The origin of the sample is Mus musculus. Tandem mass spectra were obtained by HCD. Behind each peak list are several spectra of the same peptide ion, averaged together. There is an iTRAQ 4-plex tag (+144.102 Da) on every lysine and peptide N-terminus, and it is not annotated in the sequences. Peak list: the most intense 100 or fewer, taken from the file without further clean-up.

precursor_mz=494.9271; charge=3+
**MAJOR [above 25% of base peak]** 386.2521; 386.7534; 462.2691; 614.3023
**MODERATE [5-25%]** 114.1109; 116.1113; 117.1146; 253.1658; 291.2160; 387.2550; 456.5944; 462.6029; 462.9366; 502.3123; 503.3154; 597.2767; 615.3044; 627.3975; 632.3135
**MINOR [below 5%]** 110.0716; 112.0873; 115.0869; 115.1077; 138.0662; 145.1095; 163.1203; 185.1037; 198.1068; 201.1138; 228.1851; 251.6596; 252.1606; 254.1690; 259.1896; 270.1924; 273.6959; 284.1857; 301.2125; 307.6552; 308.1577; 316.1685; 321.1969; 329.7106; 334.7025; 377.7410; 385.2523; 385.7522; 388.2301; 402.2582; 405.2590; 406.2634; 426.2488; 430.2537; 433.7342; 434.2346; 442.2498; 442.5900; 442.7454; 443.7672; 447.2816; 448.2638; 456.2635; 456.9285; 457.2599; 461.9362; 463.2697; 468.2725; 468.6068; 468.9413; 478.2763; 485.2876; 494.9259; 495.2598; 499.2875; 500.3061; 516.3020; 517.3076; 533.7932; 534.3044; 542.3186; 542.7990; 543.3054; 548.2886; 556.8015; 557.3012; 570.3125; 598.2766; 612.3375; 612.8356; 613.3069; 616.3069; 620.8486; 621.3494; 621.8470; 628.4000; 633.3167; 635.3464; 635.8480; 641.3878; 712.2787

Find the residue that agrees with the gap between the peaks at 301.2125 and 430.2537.
The observed gap, 129.0412, agrees with the residue mass of glutamate (E), 129.0426.

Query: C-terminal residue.
Lysine, written K.

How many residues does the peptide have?
Residue count: 9.

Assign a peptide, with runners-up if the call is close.
- RES[Phospho]DIRPNK (0.99)

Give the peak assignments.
[(112.0873, "imm. R-NH3"), (114.1109, "reporter ion"), (115.1077, "reporter ion"), (116.1113, "reporter ion"), (117.1146, "reporter ion"), (145.1095, "intact tag"), (251.6596, "y3^2"), (252.1606, "y3^2 13C"), (270.1924, "internal IR"), (291.2160, "y1"), (301.2125, "b1"), (307.6552, "b4-H3PO4^2"), (308.1577, "b4-H3PO4^2 13C"), (321.1969, "y4-NH3^2"), (329.7106, "y4^2"), (377.7410, "y5-NH3^2"), (386.2521, "y5^2"), (386.7534, "y5^2 13C"), (387.2550, "y2-H2O"), (388.2301, "y2-NH3"), (402.2582, "a2"), (405.2590, "y2"), (406.2634, "y2 13C"), (430.2537, "b2"), (442.2498, "b6-H3PO4^2"), (442.7454, "b6-H3PO4^2 13C"), (443.7672, "y6^2"), (462.2691, "prec-H3PO4^3"), (462.6029, "prec-H3PO4^3 13C"), (462.9366, "prec-H3PO4^3 13C2"), (463.2697, "prec-H3PO4^3 13C3"), (478.2763, "y7-H3PO4^2"), (485.2876, "y3-NH3"), (494.9259, "prec^3"), (495.2598, "prec^3 13C"), (502.3123, "y3"), (503.3154, "y3 13C"), (542.7990, "y8-H3PO4^2"), (543.3054, "y8-H3PO4^2 13C"), (614.3023, "b4-H3PO4"), (615.3044, "b4-H3PO4 13C"), (616.3069, "b4-H3PO4 13C2"), (641.3878, "y4-NH3"), (712.2787, "b4")]

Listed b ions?
b1, b2 and b4.

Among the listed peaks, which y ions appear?
y1, y2, y3, y4, y5 and y6.

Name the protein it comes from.
[F-actin]-monooxygenase MICAL2 (Mical2, Q8BML1), residues 513 to 521.